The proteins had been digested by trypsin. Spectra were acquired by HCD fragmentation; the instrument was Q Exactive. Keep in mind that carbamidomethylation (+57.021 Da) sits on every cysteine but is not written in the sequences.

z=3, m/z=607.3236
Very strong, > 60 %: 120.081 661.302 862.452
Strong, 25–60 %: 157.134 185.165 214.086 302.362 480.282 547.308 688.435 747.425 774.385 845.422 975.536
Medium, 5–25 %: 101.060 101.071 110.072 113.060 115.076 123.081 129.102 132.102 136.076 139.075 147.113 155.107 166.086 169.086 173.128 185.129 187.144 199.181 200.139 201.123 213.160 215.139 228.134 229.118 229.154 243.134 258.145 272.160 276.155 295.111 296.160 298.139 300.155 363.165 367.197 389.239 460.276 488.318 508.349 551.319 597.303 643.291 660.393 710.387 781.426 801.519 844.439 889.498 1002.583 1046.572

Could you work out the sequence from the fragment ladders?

The neutral mass is 1818.949 Da for the 3+ precursor at m/z 607.3236.

We read the y series from the C-terminus, starting from water plus a proton (19.018):
y1 147.113: +128.095 = K
y2 276.155: +129.042 = E
y3 389.239: +113.084 = L/I
y4 460.276: +71.037 = A
y5 547.308: +87.032 = S
y6 660.393: +113.085 = L/I
y7 747.425: +87.032 = S
y8 862.452: +115.027 = D
y9 975.536: +113.084 = L/I
y10 1046.572: +71.036 = A
Beyond the last y ion, up to the whole peptide (MH+): 773.38 = an unresolved gap

b ions in order from the N-terminus, measured from a proton (1.007):
b2 295.111: +294.104 = a gap (could be F + M(+15.99), or M + Y, in either order)
b? 661.302: +366.191 = an unresolved gap
b? 774.385: +113.083 = L/I
b? 845.422: +71.037 = A

Reading, N- to C-terminus: [gap 294.104][gap 366.191]LALDSLSALEK (unresolved stretches are given as masses). Any L could be I.

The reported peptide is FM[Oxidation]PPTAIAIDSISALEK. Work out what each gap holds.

FM[Oxidation] accounts for the 294.104 gap (calc. 294.104).
PPTA accounts for the 366.191 gap (calc. 366.190).
Peptide mass: 1818.944 Da (calculated).

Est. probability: 99%
Annotated peaks:
b6: 661.302
y8: 862.452
immonium F: 120.081
y5: 547.308
b8: 845.422
b7: 774.385
y7: 747.425
internal AI-CO: 157.134
y9: 975.536
internal PPTAI: 480.282
y1: 147.113
internal PPTA: 367.197
internal PPTAIA: 551.319
y10: 1046.572
y2-H2O: 258.145
internal AI: 185.129
b6-CH4SO: 597.303
internal ID: 229.118
b8-CH4SO: 781.426
y6: 660.393
y1-H2O: 129.102
b2: 295.111
internal AID: 300.155
b7-CH4SO: 710.387
y2: 276.155
internal SI: 201.123
internal LE: 243.134
internal LE-CO: 215.139
y4: 460.276
internal PPT: 296.160
y3: 389.239
b6-H2O: 643.291
internal SI-CO: 173.128
y8-H2O: 844.439
internal ISA: 272.160